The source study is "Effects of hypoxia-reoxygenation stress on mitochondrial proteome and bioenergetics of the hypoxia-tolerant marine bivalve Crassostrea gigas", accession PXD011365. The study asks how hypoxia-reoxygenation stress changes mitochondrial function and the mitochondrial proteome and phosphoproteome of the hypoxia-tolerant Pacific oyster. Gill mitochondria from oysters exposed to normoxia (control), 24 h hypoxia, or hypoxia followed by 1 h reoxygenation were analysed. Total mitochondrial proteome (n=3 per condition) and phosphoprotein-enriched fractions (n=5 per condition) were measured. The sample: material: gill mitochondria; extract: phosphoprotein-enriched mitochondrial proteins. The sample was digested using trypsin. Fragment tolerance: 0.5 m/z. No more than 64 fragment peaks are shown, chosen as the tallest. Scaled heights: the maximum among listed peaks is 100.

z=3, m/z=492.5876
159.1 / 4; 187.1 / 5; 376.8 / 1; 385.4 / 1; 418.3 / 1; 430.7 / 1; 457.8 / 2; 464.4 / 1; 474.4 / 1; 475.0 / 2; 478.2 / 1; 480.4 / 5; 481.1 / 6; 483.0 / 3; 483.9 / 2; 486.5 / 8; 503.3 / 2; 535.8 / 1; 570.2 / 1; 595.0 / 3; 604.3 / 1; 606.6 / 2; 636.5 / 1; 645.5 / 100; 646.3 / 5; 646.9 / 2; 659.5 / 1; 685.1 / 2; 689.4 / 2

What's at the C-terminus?
Lysine, written K.

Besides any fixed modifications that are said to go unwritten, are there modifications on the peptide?
Nope.

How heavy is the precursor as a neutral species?
1474.741 Da, found by subtracting 1.00728 from the m/z and multiplying the difference by 3.

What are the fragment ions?
y6+ 689.4 | y10++ 595.0 | y11++ 645.5 | b2+ 187.1

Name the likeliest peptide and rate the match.
SVTDKQQWDAAVK
Conf.: near certain
Close rivals: none close

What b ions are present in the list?
b2.

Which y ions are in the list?
y6, y10 and y11.

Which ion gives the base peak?
Ion y11++ is the peak at m/z 645.5: the last 11 residues (TDKQQWDAAVK), charge 2+.

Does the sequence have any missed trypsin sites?
Yes; the enzyme missed 1, after K5.